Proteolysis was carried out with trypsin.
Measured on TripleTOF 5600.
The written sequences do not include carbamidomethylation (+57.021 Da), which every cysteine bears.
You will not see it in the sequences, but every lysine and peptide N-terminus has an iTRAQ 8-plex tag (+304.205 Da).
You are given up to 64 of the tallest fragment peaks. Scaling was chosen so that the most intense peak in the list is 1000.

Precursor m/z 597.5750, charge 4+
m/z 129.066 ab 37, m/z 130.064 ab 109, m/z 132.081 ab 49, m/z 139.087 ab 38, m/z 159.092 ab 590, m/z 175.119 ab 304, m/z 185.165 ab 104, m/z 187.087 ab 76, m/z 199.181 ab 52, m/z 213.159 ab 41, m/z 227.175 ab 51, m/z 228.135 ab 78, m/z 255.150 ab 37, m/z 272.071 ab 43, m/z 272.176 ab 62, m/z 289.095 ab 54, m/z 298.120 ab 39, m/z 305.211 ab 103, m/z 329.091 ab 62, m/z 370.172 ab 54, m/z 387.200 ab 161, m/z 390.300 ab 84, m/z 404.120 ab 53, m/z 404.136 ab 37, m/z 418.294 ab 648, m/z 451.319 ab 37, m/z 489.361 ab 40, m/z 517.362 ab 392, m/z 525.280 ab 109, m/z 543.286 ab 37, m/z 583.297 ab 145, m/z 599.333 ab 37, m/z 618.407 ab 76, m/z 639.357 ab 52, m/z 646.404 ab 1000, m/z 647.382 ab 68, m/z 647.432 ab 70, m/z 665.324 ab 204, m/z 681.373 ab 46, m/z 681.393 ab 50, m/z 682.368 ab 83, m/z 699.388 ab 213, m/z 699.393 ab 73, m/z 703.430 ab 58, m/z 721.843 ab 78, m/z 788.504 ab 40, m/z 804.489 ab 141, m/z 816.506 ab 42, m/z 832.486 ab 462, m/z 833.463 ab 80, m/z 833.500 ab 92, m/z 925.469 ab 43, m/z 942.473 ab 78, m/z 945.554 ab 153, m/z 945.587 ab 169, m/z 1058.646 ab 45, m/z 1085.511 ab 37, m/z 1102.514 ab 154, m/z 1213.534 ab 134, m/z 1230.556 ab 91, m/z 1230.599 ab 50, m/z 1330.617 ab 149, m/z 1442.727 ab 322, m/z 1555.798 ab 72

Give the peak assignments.
175.119 is y1, 387.200 is y3, 699.388 is y6, 942.473 is y9, 1102.514 is y10, 1230.556 is y11, 665.324 is y12²⁺, 1442.727 is y13, 1555.798 is y14, 418.294 is b1, 517.362 is b2, 646.404 is b3, 832.486 is b4, 945.587 is b5, 1058.646 is b6, 370.172 is y3-NH3, 525.280 is y4-H2O, 583.297 is y5-NH3, 681.373 is y6-H2O, 682.368 is y6-NH3, 1213.534 is y11-NH3, 390.300 is a1, 489.361 is a2, 618.407 is a3, 804.489 is a4, 129.066 is int GA, 185.165 is int IV-CO, 199.181 is int II-CO, 213.159 is int IV, 227.175 is int II, 228.135 is int VQ, 289.095 is int QC, 404.120 is int CGAD, 159.092 is imm. W, 305.211 is intact tag

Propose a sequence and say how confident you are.
LVEWIIVQCGADVGRPDR
Estimated confidence: 99%

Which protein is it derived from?
Transgelin (TAGLN, A0ABI8ADB1), residues 59 to 76.

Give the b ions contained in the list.
b1, b2, b3, b4, b5 and b6.

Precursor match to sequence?
The mass error is -1.0 ppm, as the calculated m/z is 597.5756.